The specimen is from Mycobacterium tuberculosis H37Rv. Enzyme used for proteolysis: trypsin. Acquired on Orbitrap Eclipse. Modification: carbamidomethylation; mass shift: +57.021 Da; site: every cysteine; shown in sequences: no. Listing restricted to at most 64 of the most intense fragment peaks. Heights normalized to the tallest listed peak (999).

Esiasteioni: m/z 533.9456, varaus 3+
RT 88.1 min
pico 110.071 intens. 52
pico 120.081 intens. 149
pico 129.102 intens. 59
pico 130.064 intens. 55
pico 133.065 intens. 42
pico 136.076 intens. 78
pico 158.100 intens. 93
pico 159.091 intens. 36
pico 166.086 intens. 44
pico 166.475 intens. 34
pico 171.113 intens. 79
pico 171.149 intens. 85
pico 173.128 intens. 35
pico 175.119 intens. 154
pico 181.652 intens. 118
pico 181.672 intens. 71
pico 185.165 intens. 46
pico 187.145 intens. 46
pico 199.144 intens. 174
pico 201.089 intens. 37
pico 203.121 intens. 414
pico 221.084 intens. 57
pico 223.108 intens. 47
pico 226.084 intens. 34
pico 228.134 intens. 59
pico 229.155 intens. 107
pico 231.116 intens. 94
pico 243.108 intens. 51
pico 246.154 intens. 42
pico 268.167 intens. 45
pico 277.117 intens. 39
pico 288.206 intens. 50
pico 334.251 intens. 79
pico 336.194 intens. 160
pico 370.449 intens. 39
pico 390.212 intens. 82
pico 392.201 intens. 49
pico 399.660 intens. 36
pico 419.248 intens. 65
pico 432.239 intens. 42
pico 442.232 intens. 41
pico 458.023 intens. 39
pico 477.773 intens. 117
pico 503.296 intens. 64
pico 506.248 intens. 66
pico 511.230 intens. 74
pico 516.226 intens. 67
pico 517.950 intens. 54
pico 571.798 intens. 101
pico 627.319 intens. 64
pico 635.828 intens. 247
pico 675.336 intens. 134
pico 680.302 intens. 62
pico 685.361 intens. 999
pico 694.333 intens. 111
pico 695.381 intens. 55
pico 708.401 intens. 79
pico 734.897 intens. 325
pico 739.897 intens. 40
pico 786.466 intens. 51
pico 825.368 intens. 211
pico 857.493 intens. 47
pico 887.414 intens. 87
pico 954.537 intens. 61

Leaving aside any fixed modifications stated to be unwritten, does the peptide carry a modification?
Modifications to report: none.

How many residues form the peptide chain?
The peptide is 13 residues long.

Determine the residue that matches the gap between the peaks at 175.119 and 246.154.
Gap: 71.035 | Match: alanine (A) | Residue mass: 71.037

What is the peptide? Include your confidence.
{"MVVQVRPDGWWAR": 0.99}

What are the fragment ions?
159.091: imm W, 171.149: int. VV-CO, 175.119: y(1)+, 199.144: int. VV, 203.121: a(2)+, 228.134: int. VQ, 231.116: b(2)+, 246.154: y(2)+, 432.239: y(3)+, 571.798: y(9)++, 627.319: y(10)-NH3++, 635.828: y(10)++, 675.336: y(5)+, 685.361: y(11)++, 734.897: y(12)++, 887.414: y(7)+